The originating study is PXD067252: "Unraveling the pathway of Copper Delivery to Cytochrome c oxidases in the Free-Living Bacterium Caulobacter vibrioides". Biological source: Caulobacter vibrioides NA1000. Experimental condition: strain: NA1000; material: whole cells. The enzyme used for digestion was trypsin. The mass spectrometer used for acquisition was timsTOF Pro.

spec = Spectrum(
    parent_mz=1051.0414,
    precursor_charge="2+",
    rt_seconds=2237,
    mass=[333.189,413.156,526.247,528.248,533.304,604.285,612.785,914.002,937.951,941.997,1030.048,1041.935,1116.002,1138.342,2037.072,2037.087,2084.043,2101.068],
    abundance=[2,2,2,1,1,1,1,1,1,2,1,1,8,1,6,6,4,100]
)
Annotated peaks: y2 +WK (333.189), y4 +TV (533.304), y17 2+ (941.997), b4 (413.156), b5 +L (526.247), b12-H2O 2+ (612.785), precursor (2101.068)
Hits:
  M[+15.9949]AGHLGQETVTTLNVTVWK: high, 90%
Chemical formula: C92H149N25O29S
Monoisotopic mass: 2100.0674 Da
Share of listed intensity explained: 77%
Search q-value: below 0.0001
Source protein: Large ribosomal subunit protein uL3 (rplC, Q9A8V3)
Position in protein: 167-185
Residues whose order the peaks leave open: M1-A2, G3-H4, G6-V15, T16-V17, W18-K19